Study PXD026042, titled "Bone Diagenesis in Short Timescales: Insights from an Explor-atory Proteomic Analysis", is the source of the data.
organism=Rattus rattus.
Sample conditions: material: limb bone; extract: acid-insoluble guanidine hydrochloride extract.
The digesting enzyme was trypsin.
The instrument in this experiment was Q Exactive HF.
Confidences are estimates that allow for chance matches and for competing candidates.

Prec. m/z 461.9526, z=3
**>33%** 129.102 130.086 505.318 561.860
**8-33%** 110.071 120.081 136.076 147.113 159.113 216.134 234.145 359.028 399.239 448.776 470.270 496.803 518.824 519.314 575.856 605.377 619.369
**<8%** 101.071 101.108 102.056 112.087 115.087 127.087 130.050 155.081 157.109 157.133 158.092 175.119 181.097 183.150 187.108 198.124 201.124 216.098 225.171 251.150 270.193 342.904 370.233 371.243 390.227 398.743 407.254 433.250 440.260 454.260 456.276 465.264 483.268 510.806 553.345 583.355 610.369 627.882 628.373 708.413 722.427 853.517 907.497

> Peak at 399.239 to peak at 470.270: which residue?
Observed difference: 71.031. Matching residue: alanine (A). Residue mass: 71.037.

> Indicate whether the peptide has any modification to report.
No modification to report.

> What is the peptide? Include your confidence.
RIEAIRGQILSK
Estimated confidence: almost certain, 99%
Lower-ranked matches: n/a

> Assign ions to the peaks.
101.071 immonium Q | 101.108 immonium K | 102.056 immonium E | 112.087 immonium R-17 | 127.087 b(2)-17^2 | 129.102 y(1)-18 | 130.086 y(1)-17 | 147.113 y(1) | 216.134 y(2)-18 | 234.145 y(2) | 270.193 b(2) | 370.233 b(6)^2 | 371.243 a(3) | 390.227 b(7)-17^2 | 398.743 b(7)^2 | 399.239 b(3) | 454.260 b(8)-17^2 | 456.276 precursor-17^3 | 470.270 b(4) | 510.806 b(9)-17^2 | 519.314 b(9)^2 | 575.856 b(10)^2 | 583.355 b(5) | 610.369 b(11)-18^2 | 619.369 b(11)^2 | 722.427 b(6)-17

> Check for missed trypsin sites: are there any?
2, namely after R1 and R6.

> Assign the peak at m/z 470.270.
m/z 470.270 is due to b(4), that is, the first 4 residues (RIEA), charge 1+.

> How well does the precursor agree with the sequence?
Against the calculated m/z of 461.9525, the error is +0.1 ppm.